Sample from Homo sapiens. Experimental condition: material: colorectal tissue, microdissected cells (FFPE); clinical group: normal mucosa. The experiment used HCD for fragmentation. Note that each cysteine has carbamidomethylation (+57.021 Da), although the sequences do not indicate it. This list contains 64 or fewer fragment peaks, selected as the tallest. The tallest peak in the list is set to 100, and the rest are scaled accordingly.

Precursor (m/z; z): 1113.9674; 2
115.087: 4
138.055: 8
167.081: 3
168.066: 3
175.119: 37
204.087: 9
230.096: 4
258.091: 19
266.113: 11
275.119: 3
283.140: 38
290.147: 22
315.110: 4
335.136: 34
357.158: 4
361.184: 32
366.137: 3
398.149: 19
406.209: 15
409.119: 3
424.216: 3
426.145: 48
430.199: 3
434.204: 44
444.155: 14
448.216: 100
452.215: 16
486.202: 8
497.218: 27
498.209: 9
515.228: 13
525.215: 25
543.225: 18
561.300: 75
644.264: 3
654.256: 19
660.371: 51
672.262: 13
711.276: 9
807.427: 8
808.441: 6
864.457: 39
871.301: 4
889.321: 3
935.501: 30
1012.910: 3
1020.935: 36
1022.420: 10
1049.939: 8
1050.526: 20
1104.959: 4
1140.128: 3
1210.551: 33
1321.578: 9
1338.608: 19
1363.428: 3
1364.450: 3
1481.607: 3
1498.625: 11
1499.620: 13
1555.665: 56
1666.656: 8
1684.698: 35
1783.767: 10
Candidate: EGPCVEGCQCDAGFVLSADR 99%
PTMs: only the fixed ones | Chemical formula: C89H139N27O34S3 | Theoretical neutral mass: 2225.9140 Da | Mass error: +2.8 ppm | Share of listed intensity explained: 76% | Species: Homo sapiens | Precursor neutral mass: 2225.920 Da | Order not fixed by the main ion series: E1-G2, P3-C4
Identified fragments: [(175.119, "y1"), (230.096, "internal PC-CO"), (258.091, "internal PC"), (266.113, "b3-H2O"), (290.147, "y2"), (315.110, "internal GPC"), (357.158, "internal PCV"), (361.184, "y3"), (426.145, "b4-H2O"), (430.199, "y4-H2O"), (444.155, "b4"), (448.216, "y4"), (486.202, "internal PCVE"), (515.228, "a5"), (525.215, "b5-H2O"), (543.225, "b5"), (561.300, "y5"), (654.256, "b6-H2O"), (660.371, "y6"), (672.262, "b6"), (711.276, "b7-H2O"), (807.427, "y7"), (864.457, "y8"), (871.301, "b8-H2O"), (889.321, "b8"), (935.501, "y9"), (1020.935, "y18++"), (1050.526, "y10"), (1104.959, "prec-H2O++"), (1210.551, "y11"), (1321.578, "y12-NH3"), (1338.608, "y12"), (1481.607, "y13-NH3"), (1498.625, "y13"), (1499.620, "y13 M+1"), (1555.665, "y14"), (1666.656, "b15"), (1684.698, "y15"), (1783.767, "y16")]